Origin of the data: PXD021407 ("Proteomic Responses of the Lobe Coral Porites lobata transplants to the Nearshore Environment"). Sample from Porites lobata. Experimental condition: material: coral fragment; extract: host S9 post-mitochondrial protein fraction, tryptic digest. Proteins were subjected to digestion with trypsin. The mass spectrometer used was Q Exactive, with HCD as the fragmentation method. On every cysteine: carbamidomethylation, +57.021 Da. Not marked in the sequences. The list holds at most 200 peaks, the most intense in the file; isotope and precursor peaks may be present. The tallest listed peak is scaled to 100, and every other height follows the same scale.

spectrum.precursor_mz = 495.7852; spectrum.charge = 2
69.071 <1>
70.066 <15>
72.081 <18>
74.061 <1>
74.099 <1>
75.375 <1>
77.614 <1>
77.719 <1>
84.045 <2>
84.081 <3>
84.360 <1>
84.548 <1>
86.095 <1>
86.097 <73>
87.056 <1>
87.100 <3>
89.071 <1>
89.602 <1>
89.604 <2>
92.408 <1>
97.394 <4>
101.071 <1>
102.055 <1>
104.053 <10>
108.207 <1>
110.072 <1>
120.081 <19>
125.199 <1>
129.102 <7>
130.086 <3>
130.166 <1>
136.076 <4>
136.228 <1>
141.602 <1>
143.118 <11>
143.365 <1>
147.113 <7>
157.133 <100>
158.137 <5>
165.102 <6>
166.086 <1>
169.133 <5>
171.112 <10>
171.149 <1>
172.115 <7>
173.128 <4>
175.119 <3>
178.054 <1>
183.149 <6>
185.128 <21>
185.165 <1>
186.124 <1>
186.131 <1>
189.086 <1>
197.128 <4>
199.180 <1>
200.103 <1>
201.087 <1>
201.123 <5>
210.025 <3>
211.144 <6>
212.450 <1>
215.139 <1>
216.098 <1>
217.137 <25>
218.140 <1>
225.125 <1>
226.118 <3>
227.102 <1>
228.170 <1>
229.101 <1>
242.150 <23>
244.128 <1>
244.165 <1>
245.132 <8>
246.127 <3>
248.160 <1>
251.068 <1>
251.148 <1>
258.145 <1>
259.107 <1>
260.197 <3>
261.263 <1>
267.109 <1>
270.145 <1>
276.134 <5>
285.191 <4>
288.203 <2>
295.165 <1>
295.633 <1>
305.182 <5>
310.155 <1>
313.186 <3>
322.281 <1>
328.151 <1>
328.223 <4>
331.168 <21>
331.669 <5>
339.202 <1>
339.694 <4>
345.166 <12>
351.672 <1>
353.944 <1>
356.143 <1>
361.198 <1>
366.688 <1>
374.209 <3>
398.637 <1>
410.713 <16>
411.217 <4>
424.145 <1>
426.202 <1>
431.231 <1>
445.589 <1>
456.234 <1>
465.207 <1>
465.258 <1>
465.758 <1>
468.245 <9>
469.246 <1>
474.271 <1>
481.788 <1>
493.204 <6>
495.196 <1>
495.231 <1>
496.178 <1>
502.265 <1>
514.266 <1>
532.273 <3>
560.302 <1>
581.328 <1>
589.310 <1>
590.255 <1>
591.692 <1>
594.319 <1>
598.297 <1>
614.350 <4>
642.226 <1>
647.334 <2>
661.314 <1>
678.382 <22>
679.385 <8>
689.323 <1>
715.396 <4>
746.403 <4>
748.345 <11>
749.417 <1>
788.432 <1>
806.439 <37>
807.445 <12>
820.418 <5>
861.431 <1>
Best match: AIGAPIYGTK, high
Formula: C46H75N11O13
Calculated monoisotopic mass: 989.5546 Da
Precursor mass error: +1.3 ppm
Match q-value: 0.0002
From protein: Sushi, von Willebrand factor type A, EGF and pentraxin domain-containing protein 1 (PLOB_00031177, A0ABN8MTQ9)
Location: 1937-1946
Taxon: Porites lobata
Observed mass: 989.556 Da
Stretches of unproven order: A1-I2
Ion assignments: 147.11 (y1); 248.16 (y2); 305.18 (y3); 468.25 (y4); 581.33 (y5); 678.38 (y6); 339.69 (y6++); 749.42 (y7); 806.44 (y8); 185.13 (b2); 242.15 (b3); 313.19 (b4); 129.10 (y1-H2O); 130.09 (y1-NH3); 788.43 (y8-H2O); 157.13 (a2); 285.19 (a4); 143.12 (IG-CO internal); 171.11 (IG internal); 183.15 (PI-CO internal); 211.14 (PI internal); 226.12 (GAP internal); 339.20 (IGAP internal); 374.21 (PIY internal); 431.23 (PIYG internal); 70.07 (imm P); 74.06 (imm T); 84.08 (imm K-NH3); 86.10 (imm L/I); 136.08 (imm Y); 87.10 (imm L/I M+1); 158.14 (a2 M+1); 186.13 (b2 M+1); 469.25 (y4 M+1); 679.39 (y6 M+1); 807.45 (y8 M+1)
Probably mixed in: MLSEDELR (2+, m/z 496.74): 175.12 (y1); 245.13 (b2); 288.20 (y2); 532.27 (y4); 661.31 (y5); 748.35 (y6); 861.43 (y7)